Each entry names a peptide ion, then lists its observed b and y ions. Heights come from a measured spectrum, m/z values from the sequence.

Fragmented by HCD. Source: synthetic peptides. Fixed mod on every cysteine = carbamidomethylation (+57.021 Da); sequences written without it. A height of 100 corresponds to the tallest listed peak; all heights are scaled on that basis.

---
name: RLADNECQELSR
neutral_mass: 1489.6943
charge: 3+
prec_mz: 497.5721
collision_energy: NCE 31
ions:
- {m_z: 175.1190, rel_int: 23, ion: "y1"}
- {m_z: 262.1510, rel_int: 30, ion: "y2"}
- {m_z: 270.1924, rel_int: 7, ion: "b2"}
- {m_z: 341.2296, rel_int: 26, ion: "b3"}
- {m_z: 350.1747, rel_int: 20, ion: "b6²⁺"}
- {m_z: 375.2350, rel_int: 43, ion: "y3"}
- {m_z: 396.6871, rel_int: 9, ion: "y6²⁺"}
- {m_z: 456.2565, rel_int: 39, ion: "b4"}
- {m_z: 504.2776, rel_int: 77, ion: "y4"}
- {m_z: 570.2994, rel_int: 100, ion: "b5"}
- {m_z: 632.3362, rel_int: 70, ion: "y5"}
- {m_z: 699.3420, rel_int: 64, ion: "b6"}
- {m_z: 792.3669, rel_int: 36, ion: "y6"}
- {m_z: 859.3727, rel_int: 9, ion: "b7"}

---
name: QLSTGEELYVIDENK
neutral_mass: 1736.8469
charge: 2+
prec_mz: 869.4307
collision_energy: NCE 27
ions:
- {m_z: 147.1128, rel_int: 7, ion: "y1"}
- {m_z: 242.1499, rel_int: 52, ion: "b2"}
- {m_z: 261.1557, rel_int: 26, ion: "y2"}
- {m_z: 329.1819, rel_int: 18, ion: "b3"}
- {m_z: 390.1983, rel_int: 20, ion: "y3"}
- {m_z: 430.2296, rel_int: 2, ion: "b4"}
- {m_z: 487.2511, rel_int: 1, ion: "b5"}
- {m_z: 505.2253, rel_int: 77, ion: "y4"}
- {m_z: 616.2937, rel_int: 5, ion: "b6"}
- {m_z: 618.3093, rel_int: 76, ion: "y5"}
- {m_z: 705.3434, rel_int: 2, ion: "y12²⁺"}
- {m_z: 717.3777, rel_int: 67, ion: "y6"}
- {m_z: 745.3363, rel_int: 6, ion: "b7"}
- {m_z: 748.8594, rel_int: 2, ion: "y13²⁺"}
- {m_z: 858.4203, rel_int: 7, ion: "b8"}
- {m_z: 880.4411, rel_int: 84, ion: "y7"}
- {m_z: 993.5251, rel_int: 46, ion: "y8"}
- {m_z: 1021.4836, rel_int: 5, ion: "b9"}
- {m_z: 1120.5521, rel_int: 6, ion: "b10"}
- {m_z: 1122.5677, rel_int: 45, ion: "y9"}
- {m_z: 1251.6104, rel_int: 21, ion: "y10"}
- {m_z: 1308.6318, rel_int: 58, ion: "y11"}
- {m_z: 1409.6794, rel_int: 37, ion: "y12"}
- {m_z: 1496.7115, rel_int: 100, ion: "y13"}
- {m_z: 1609.7955, rel_int: 6, ion: "y14"}

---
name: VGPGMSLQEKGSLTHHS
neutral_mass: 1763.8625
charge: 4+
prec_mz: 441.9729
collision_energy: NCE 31
ions:
- {m_z: 106.0499, rel_int: 10, ion: "y1"}
- {m_z: 157.0972, rel_int: 39, ion: "b2"}
- {m_z: 161.0766, rel_int: 26, ion: "y4³⁺"}
- {m_z: 190.5875, rel_int: 2, ion: "y3²⁺"}
- {m_z: 241.1113, rel_int: 9, ion: "y4²⁺"}
- {m_z: 243.1088, rel_int: 89, ion: "y2"}
- {m_z: 254.1499, rel_int: 100, ion: "b3"}
- {m_z: 311.1714, rel_int: 6, ion: "b4"}
- {m_z: 341.1694, rel_int: 2, ion: "y6²⁺"}
- {m_z: 369.6801, rel_int: 4, ion: "y7²⁺"}
- {m_z: 380.1677, rel_int: 32, ion: "y3"}
- {m_z: 433.7276, rel_int: 16, ion: "y8²⁺"}
- {m_z: 481.2154, rel_int: 39, ion: "y4"}
- {m_z: 498.2489, rel_int: 12, ion: "y9²⁺"}
- {m_z: 504.5806, rel_int: 3, ion: "y14³⁺"}
- {m_z: 536.9315, rel_int: 47, ion: "y15³⁺"}
- {m_z: 555.9386, rel_int: 3, ion: "y16³⁺"}
- {m_z: 562.2782, rel_int: 25, ion: "y10²⁺"}
- {m_z: 594.2994, rel_int: 10, ion: "y5"}
- {m_z: 618.8202, rel_int: 36, ion: "y11²⁺"}
- {m_z: 662.3362, rel_int: 90, ion: "y12²⁺"}
- {m_z: 681.3315, rel_int: 16, ion: "y6"}
- {m_z: 727.8564, rel_int: 12, ion: "y13²⁺"}
- {m_z: 738.3529, rel_int: 60, ion: "y7"}
- {m_z: 756.3672, rel_int: 76, ion: "y14²⁺"}
- {m_z: 866.4479, rel_int: 19, ion: "y8"}
- {m_z: 995.4905, rel_int: 13, ion: "y9"}
- {m_z: 1123.5491, rel_int: 3, ion: "y10"}

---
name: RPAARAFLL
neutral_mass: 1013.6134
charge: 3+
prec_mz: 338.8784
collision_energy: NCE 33
ions:
- {m_z: 132.1019, rel_int: 73, ion: "y1"}
- {m_z: 245.1860, rel_int: 2, ion: "y2"}
- {m_z: 254.1611, rel_int: 6, ion: "b2"}
- {m_z: 276.6719, rel_int: 100, ion: "b5²⁺"}
- {m_z: 312.1904, rel_int: 69, ion: "b6²⁺"}
- {m_z: 325.1983, rel_int: 3, ion: "b3"}
- {m_z: 385.7246, rel_int: 83, ion: "b7²⁺"}
- {m_z: 396.2354, rel_int: 12, ion: "b4"}
- {m_z: 442.2667, rel_int: 8, ion: "b8²⁺"}
- {m_z: 623.3736, rel_int: 7, ion: "b6"}
- {m_z: 770.4420, rel_int: 15, ion: "b7"}